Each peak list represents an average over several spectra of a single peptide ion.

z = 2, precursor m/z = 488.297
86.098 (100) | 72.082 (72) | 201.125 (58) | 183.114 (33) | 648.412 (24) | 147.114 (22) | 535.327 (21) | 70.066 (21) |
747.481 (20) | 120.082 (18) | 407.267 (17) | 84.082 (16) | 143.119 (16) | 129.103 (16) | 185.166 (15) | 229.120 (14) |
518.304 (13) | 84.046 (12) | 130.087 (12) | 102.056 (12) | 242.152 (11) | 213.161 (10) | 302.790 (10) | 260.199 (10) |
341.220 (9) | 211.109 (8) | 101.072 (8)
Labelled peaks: 147.114 is y1; 260.199 is y2; 407.267 is y3; 535.327 is y4; 648.412 is y5; 747.481 is y6; 229.120 is b2; 129.103 is y1-H2O; 130.087 is y1-NH3; 518.304 is y4-NH3; 211.109 is b2-H2O; 102.056 is a1; 201.125 is a2; 185.166 is internal VI-CO; 213.161 is internal VI; 242.152 is internal IQ; 341.220 is internal VIQ; 72.082 is V immonium; 84.046 is E-H2O immonium; 84.082 is K-NH3 immonium; 86.098 is L/I immonium; 101.072 is Q immonium; 120.082 is F immonium
Possible sequences:
* EVVIQFLK (confidence 99%)
Mods: none
Cleavages seen: 6 of 7
From protein: Uncharacterized protein YgcP (ygcP, Q46906)
Organism: Escherichia coli
Order taken from the database: E1-V2

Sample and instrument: In terms of species, the sample is from Escherichia coli. The peptide ions were fragmented by HCD.